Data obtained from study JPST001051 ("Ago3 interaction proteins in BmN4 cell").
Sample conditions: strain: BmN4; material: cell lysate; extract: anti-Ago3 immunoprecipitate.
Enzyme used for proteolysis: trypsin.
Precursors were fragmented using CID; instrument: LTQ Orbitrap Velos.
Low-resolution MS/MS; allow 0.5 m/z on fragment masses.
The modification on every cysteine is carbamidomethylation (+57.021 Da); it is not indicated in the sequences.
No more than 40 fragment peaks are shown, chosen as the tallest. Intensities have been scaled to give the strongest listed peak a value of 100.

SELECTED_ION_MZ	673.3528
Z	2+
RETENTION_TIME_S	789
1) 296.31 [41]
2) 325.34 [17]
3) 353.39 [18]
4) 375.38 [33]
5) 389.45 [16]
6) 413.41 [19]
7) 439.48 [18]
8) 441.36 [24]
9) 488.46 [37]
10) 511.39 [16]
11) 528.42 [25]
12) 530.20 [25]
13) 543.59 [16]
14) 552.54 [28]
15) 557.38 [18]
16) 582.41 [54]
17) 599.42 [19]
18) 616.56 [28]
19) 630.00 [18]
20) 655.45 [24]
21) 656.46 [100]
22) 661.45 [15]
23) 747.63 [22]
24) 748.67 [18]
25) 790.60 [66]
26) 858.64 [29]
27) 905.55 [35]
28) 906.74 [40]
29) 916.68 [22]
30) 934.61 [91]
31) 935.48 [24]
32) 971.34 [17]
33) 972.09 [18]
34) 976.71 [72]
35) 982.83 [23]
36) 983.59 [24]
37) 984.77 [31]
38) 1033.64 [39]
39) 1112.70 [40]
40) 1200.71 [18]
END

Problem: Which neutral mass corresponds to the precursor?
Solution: Mass (neutral) 1344.691 Da, computed as (m/z − 1.00728) × 2.

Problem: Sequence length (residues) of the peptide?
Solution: A total of 13 residues.

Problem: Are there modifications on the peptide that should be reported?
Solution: No, nothing to report.

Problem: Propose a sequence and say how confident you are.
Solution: ANALASAMQINNK
Assignment confidence: 0.99

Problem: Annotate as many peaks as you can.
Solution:
m/z 976.71: y9
m/z 582.41: b7-NH3
m/z 488.46: y4
m/z 905.55: y8
m/z 375.38: y3
m/z 858.64: b9
m/z 616.56: y5
m/z 528.42: b6
m/z 441.36: b5
m/z 747.63: y6
m/z 413.41: a5
m/z 599.42: b7
m/z 353.39: b4-NH3
m/z 511.39: b6-NH3

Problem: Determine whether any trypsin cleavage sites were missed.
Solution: No missed sites.